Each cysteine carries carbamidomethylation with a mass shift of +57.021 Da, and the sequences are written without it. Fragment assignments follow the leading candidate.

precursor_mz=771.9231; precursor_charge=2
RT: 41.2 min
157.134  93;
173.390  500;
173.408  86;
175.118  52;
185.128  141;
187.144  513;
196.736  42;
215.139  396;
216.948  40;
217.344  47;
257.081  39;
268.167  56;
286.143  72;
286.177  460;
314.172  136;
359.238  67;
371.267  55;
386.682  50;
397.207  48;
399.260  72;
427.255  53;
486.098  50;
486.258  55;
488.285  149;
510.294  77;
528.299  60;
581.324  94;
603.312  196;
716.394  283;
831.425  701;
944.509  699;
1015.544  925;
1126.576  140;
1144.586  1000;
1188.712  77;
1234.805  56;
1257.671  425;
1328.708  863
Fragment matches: 157.134: int. IA-CO, 175.118: y1, 185.128: int. IA, 187.144: a2, 215.139: b2, 268.167: b3-H2O, 286.177: b3, 314.172: int. ALE, 359.238: y3, 371.267: a4, 399.260: b4, 427.255: int. IALE, 488.285: y4, 510.294: b5-H2O, 528.299: b5, 581.324: b6-H2O, 603.312: y5, 716.394: y6, 831.425: y7, 944.509: y8, 1015.544: y9, 1126.576: y10-H2O, 1144.586: y10, 1257.671: y11, 1328.708: y12
Peptide matches:
1. TIALEALDLDEALR - very strong, 99%
PTMs: none
Molecular formula: C67H115N17O24
Monoisotopic mass: 1541.8301 Da
Error: +1.0 ppm
Intensity explained: 87%
Measured neutral mass: 1541.832 Da

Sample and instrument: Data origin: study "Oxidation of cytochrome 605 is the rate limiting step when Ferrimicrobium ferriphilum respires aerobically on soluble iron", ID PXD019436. The sample originates from Ferrimicrobium acidiphilum DSM 19497. Cells lysed in 1% SDS with sonication, reduced with TCEP, alkylated with iodoacetamide, chloroform-methanol precipitated, trypsin digested, SepPak cleaned, basic reverse phase fractionated into 12 fractions; nano C18 LC on Orbitrap Fusion, DDA HCD. The sample: run type: fraction series; strain: DSM 19497; material: cells; fraction: basic reverse phase fraction 09. Proteolysis: trypsin. Instrument and fragmentation method: Orbitrap Fusion, HCD.